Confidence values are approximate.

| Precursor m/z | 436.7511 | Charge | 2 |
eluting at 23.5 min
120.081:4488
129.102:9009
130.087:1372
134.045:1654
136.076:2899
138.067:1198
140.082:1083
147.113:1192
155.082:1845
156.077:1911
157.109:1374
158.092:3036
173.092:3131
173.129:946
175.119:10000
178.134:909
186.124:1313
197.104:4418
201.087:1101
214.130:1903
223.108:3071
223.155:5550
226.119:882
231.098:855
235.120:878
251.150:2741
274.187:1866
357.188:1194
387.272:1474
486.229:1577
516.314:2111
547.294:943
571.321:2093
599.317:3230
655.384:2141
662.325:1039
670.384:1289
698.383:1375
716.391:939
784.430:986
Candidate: AEREIVR
Match confidence: 98%
Molecular formula: C36H65N13O12
Mass error: +0.1 ppm
Backbone bonds with an ion: 5 of 6
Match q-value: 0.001
Order taken from the database: A1-E2
Matched peaks: 157.109 y1-18, 158.092 y1-17, 173.092 a2, 175.119 y1, 201.087 b2, 274.187 y2, 357.188 b3, 387.272 y3, 486.229 b4, 516.314 y4, 571.321 a5, 599.317 b5, 655.384 y5-17, 670.384 a6, 698.383 b6, 784.430 y6-17

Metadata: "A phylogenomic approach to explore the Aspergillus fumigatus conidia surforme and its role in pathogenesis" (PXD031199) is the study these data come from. The sample: material: conidial surface peptides (trypsin shaving); medium: potato dextrose agar. The protease here was trypsin. Spectrometer: Q Exactive HF.